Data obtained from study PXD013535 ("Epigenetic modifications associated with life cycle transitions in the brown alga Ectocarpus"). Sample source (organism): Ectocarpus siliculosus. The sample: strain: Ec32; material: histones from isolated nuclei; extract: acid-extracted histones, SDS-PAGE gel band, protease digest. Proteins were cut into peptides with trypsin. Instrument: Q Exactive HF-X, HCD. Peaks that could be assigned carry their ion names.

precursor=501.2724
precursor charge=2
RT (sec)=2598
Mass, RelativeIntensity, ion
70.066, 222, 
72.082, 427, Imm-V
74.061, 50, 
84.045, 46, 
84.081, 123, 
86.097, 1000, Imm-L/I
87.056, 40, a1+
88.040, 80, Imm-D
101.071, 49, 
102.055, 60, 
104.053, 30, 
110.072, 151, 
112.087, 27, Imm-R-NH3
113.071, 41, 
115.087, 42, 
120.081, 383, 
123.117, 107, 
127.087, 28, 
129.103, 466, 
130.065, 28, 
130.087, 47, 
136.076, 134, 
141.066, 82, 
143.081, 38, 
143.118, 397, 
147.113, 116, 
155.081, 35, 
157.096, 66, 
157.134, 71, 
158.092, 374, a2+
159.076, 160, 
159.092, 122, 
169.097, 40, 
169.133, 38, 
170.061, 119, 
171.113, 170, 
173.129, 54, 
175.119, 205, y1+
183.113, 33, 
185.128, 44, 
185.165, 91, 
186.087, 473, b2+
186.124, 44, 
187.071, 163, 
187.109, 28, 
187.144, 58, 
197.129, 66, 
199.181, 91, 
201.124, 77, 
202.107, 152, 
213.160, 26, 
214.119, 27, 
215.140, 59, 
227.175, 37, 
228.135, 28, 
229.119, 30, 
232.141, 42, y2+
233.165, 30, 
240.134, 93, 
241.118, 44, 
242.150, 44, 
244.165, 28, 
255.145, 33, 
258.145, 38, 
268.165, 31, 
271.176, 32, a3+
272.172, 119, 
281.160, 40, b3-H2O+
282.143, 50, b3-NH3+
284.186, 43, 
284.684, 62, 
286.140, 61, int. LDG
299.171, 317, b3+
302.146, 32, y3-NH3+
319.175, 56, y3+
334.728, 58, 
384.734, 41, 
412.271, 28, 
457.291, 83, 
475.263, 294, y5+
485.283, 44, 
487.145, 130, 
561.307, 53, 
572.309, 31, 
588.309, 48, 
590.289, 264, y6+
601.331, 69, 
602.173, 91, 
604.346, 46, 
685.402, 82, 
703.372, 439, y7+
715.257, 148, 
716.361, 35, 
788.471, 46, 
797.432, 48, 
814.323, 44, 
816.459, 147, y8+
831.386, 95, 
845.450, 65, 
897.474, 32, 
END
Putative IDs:
  NAILDGVSGR (99%)
Monoisotopic mass: 1000.5302 Da
Precursor error: +0.1 ppm
Share of listed intensity explained: 41%
Backbone bonds with an ion: 7 of 9
Protein: White-brown-complex ABC transporter family (Partial) (Esi_0030_0093, D8LKI7)
Measured neutral mass: 1000.530 Da
Residues whose order the peaks leave open: N1-A2, G6-V7